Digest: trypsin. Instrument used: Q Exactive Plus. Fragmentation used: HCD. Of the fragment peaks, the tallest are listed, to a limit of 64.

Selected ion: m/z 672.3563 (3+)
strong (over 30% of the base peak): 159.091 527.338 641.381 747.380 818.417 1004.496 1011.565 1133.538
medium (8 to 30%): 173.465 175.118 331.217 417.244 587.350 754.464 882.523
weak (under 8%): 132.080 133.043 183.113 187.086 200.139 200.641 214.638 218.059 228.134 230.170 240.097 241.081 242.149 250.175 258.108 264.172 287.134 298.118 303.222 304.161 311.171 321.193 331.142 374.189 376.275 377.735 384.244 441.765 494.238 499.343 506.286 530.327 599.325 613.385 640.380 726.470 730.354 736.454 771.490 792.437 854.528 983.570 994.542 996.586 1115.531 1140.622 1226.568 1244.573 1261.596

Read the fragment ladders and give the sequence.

Neutral mass 2014.047 Da (precursor m/z 672.3563, 3+).

From the C-terminus, the y series, with water plus one proton (19.018) as its origin:
y1 175.118: +156.100 = R
y2 304.161: +129.043 = E
y3 417.244: +113.083 = L/I
y4 530.327: +113.083 = L/I
y5 587.350: +57.023 = G
y6 747.380: +160.030 = C(+57.02)
y7 818.417: +71.037 = A
y8 1004.496: +186.079 = W
y9 1133.538: +129.042 = E
y10 1261.596: +128.058 = Q
From the final y ion to the full peptide (MH+): 753.46 = a gap, not read here

Beginning at a proton (1.007), read the b ions from the N-terminus:
b1 331.217: +330.210 = T with the terminal +229.16
b3 527.338: +196.121 = perhaps P + V (order unknown)
b4 641.381: +114.043 = N
b5 754.464: +113.083 = L/I
b6 882.523: +128.059 = Q
b7 1011.565: +129.042 = E

So far the sequence reads [TMT6plex]-T(196.121 Da)NLQEWAC[Carbamidomethyl]GLLER, with masses in place of the unread parts. I and L are not distinguished.

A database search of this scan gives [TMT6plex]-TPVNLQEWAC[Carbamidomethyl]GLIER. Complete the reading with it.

PV accounts for the 196.121 gap (calc. 196.121).
Peptide mass: 2014.051 Da (calculated).

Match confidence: firm
What each peak is: 133.04 [immonium C(cam)]; 159.09 [immonium W]; 175.12 [y1]; 200.14 [int(NL-CO)]; 218.06 [int(C[Carbamidomethyl]G)]; 228.13 [int(NL)]; 230.17 [tag ion]; 240.10 [int(QE-H2O)]; 242.15 [int(LQ)]; 258.11 [int(QE)]; 287.13 [y2-NH3]; 303.22 [a1]; 304.16 [y2]; 311.17 [int(PVN)]; 331.14 [int(C[Carbamidomethyl]GL)]; 331.22 [b1]; 417.24 [y3]; 494.24 [y8-NH3²⁺]; 499.34 [a3]; 527.34 [b3]; 530.33 [y4]; 587.35 [y5]; 613.39 [a4]; 641.38 [b4]; 726.47 [a5]; 730.35 [y6-NH3]; 736.45 [b5-H2O]; 747.38 [y6]; 754.46 [b5]; 818.42 [y7]; 854.53 [a6]; 882.52 [b6]; 983.57 [a7]; 994.54 [b7-NH3]; 1004.50 [y8]; 1011.57 [b7]; 1115.53 [y9-H2O]; 1133.54 [y9]; 1244.57 [y10-NH3]; 1261.60 [y10]